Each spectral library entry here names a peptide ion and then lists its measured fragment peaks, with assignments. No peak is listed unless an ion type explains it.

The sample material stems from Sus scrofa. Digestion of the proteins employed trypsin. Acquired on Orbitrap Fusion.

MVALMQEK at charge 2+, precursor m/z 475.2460
- 101.071 (1) imm Q,
- 104.053 (14) imm M,
- 129.102 (4) y1-H2O+,
- 130.086 (2) y1-NH3+,
- 143.118 (1) int(VA-CO),
- 147.113 (3) y1+,
- 157.133 (2) int(AL-CO),
- 171.112 (2) int(VA),
- 185.128 (2) int(AL),
- 203.121 (100) a2+,
- 231.116 (22) b2+,
- 258.109 (3) int(QE),
- 258.145 (4) y2-H2O+,
- 260.106 (6) int(MQ),
- 276.156 (5) y2+,
- 284.198 (1) int(VAL),
- 302.153 (9) b3+,
- 316.170 (2) int(ALM),
- 386.204 (6) y3-H2O+,
- 387.189 (7) y3-NH3+,
- 389.149 (3) int(MQE),
- 404.215 (7) y3+,
- 444.228 (3) int(ALMQ),
- 535.255 (19) y4+,
- 648.339 (16) y5+,
- 702.352 (2) y6-NH3+,
- 719.375 (79) y6+,
- 818.444 (14) y7+
Conf.: 0.99

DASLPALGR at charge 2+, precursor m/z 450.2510
- 159.076 (19) a2+,
- 169.060 (2) b2-H2O+,
- 169.096 (2) int(PA),
- 173.128 (6) int(SL-CO),
- 175.118 (3) y1+,
- 187.071 (14) b2+,
- 201.123 (2) int(SL),
- 232.140 (2) y2+,
- 246.108 (3) a3+,
- 256.092 (25) b3-H2O+,
- 257.160 (16) y5++,
- 274.103 (18) b3+,
- 345.223 (2) y3+,
- 369.175 (3) b4-H2O+,
- 416.261 (3) y4+,
- 496.287 (3) y5-NH3+,
- 513.314 (100) y5+,
- 626.400 (8) y6+,
- 713.429 (14) y7+
Conf.: 0.99

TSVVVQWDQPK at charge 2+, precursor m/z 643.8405
- 129.102 (4) y1-H2O+,
- 147.113 (7) y1+,
- 161.091 (8) a2+,
- 171.075 (8) b2-H2O+,
- 171.149 (14) int(VV-CO),
- 189.087 (14) b2+,
- 199.144 (10) int(VV),
- 244.166 (36) y2+,
- 270.145 (77) b3-H2O+,
- 288.155 (28) b3+,
- 354.212 (5) y3-H2O+,
- 355.198 (8) y3-NH3+,
- 359.228 (8) a4+,
- 369.215 (11) b4-H2O+,
- 372.225 (6) y3+,
- 387.223 (23) b4+,
- 430.170 (8) int(QWD),
- 468.287 (6) b5-H2O+,
- 486.290 (8) b5+,
- 487.250 (11) y4+,
- 673.331 (40) y5+,
- 783.386 (6) y6-H2O+,
- 784.366 (23) y6-NH3+,
- 801.390 (62) y6+,
- 900.458 (100) y7+,
- 999.526 (65) y8+,
- 1098.599 (13) y9+
Conf.: 0.99